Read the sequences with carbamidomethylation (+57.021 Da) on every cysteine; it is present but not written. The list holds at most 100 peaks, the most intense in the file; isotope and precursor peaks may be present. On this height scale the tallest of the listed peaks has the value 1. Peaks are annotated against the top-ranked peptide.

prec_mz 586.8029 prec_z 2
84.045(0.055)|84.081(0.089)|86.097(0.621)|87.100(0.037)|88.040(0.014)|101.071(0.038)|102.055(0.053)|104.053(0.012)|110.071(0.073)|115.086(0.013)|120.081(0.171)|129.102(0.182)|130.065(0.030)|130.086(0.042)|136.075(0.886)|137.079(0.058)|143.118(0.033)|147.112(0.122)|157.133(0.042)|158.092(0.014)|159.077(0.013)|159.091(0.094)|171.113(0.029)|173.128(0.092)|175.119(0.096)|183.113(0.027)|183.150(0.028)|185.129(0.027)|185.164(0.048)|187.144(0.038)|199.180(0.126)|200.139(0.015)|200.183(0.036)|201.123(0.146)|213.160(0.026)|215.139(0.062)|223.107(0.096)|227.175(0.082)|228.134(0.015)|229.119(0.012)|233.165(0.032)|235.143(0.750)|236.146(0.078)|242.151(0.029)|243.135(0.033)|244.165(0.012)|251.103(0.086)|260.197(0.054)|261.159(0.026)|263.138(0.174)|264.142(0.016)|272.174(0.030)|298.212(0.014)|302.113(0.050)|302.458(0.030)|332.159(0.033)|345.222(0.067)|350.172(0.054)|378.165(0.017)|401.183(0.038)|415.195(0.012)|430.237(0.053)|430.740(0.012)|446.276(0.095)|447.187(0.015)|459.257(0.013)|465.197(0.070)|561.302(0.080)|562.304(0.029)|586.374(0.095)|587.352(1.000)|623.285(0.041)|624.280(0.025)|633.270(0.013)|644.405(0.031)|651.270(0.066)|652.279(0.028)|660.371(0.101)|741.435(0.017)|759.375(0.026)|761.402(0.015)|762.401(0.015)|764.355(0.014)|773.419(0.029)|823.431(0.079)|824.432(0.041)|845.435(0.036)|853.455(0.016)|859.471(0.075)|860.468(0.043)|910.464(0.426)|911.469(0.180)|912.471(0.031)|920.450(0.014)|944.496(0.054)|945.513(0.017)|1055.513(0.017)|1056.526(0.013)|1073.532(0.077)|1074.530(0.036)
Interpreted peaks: 147.112 y1; 260.197 y2; 446.276 y3; 561.302 y4; 660.371 y5; 823.431 y6; 910.464 y7; 1073.532 y8; 263.138 b2; 350.172 b3; 129.102 y1-H2O; 130.086 y1-NH3; 1055.513 y8-H2O; 332.159 b3-H2O; 235.143 a2; 223.107 internal-YS-CO; 251.103 internal-YS; 302.113 internal-DW; 378.165 internal-YVD; 401.183 internal-VDW; 415.195 internal-DWI; 465.197 internal-SYVD; 84.081 immonium K-NH3; 86.097 immonium L/I; 88.040 immonium D; 136.075 immonium Y; 159.091 immonium W; 87.100 immonium L/I 13C; 137.079 immonium Y 13C; 236.146 a2 13C; 264.142 b2 13C; 562.304 y4 13C; 824.432 y6 13C; 911.469 y7 13C; 912.471 y7 13C2; 1074.530 y8 13C
Possible peptides:
1. VYSYVDWIK [99%]
Elemental formula: C58H81N11O15
Mass error: -0.1 ppm
Cleavages seen: 8 of 8
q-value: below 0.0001

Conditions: This one is from Nasonia vitripennis. Digest: trypsin. Spectrometer: Q Exactive HF.